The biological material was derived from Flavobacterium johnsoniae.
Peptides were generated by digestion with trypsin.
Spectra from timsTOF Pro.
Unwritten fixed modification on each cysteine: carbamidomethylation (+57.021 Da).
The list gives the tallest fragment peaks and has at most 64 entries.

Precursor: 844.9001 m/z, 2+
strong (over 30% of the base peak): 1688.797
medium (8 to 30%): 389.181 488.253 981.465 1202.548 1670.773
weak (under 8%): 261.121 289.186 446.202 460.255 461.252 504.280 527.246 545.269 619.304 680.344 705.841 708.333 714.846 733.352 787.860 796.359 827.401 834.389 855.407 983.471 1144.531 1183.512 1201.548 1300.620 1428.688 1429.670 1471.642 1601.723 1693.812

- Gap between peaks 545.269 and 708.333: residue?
  Here the gap is 163.064, a match for tyrosine (Y) with its residue mass of 163.063.

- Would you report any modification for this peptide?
  No reportable modification.

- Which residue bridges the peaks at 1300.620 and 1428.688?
  The spacing comes out at 128.068. That corresponds to glutamine (Q), residue mass 128.059.

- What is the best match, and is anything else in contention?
  PYQVGYFTNDSQAAK
Probability: 0.99
Next best: n/a

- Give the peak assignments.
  [(261.121, "b2+"), (289.186, "y3+"), (389.181, "b3+"), (460.255, "a4+"), (488.253, "b4+"), (504.280, "y5+"), (545.269, "b5+"), (619.304, "y6+"), (680.344, "a6+"), (705.841, "y13-H2O++"), (708.333, "b6+"), (714.846, "y13++"), (733.352, "y7+"), (787.860, "y14-NH3++"), (796.359, "y14++"), (834.389, "y8+"), (855.407, "b7+"), (981.465, "y9+"), (1144.531, "y10+"), (1201.548, "y11+"), (1300.620, "y12+"), (1428.688, "y13+"), (1471.642, "b13+"), (1688.797, "p+")]

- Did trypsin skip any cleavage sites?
  No.

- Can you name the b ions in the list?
  b2, b3, b4, b5, b6, b7 and b13.

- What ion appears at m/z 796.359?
  It is y14++ at m/z 796.359: the last 14 residues (YQVGYFTNDSQAAK), charge 2+.

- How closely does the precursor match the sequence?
  Since the calculated m/z is 844.8994, the error works out to +0.9 ppm.